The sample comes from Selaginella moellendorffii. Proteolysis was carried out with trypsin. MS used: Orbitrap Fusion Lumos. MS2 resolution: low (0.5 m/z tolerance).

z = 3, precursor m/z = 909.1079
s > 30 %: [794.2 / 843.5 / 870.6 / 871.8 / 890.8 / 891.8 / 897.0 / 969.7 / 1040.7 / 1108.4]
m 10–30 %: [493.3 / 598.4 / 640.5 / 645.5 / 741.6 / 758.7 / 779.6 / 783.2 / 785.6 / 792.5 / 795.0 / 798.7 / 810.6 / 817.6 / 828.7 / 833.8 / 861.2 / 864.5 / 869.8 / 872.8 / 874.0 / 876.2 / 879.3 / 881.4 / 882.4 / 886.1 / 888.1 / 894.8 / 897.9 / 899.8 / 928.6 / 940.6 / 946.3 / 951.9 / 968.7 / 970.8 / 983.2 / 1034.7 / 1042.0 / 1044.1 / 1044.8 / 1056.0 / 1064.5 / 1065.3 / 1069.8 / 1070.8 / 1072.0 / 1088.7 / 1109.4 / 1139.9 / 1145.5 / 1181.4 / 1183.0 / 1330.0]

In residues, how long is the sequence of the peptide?
26 residues.

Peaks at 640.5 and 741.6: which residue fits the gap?
Peak-to-peak difference 101.1; matches threonine (T), residue mass 101.0.

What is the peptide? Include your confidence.
EGQGLIAEAAELM(ox)QEVAVETFGAM(ox)AK
Chance of being right: 0.99
Not ruled out: none in contention

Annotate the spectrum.
493.3 = y5; 598.4 = b6; 640.5 = y6; 741.6 = y7; 794.2 = b15^2; 798.7 = b8; 843.5 = b16^2; 869.8 = b9; 870.6 = y8; 879.3 = b17^2; 928.6 = b18^2; 940.6 = b10; 969.7 = y9; 970.8 = y9 M+1; 1040.7 = y10; 1069.8 = b11; 1070.8 = b11 M+1; 1108.4 = b21-H2O^2; 1139.9 = y11; 1181.4 = b23^2; 1183.0 = b12; 1330.0 = b13

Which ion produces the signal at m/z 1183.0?
That peak, m/z 1183.0, is b12: the first 12 residues (EGQGLIAEAAEL), charge 1+.

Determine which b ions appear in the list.
b6, b8, b9, b10, b11, b12, b13, b15, b16, b17, b18 and b23.

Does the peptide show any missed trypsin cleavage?
It has none.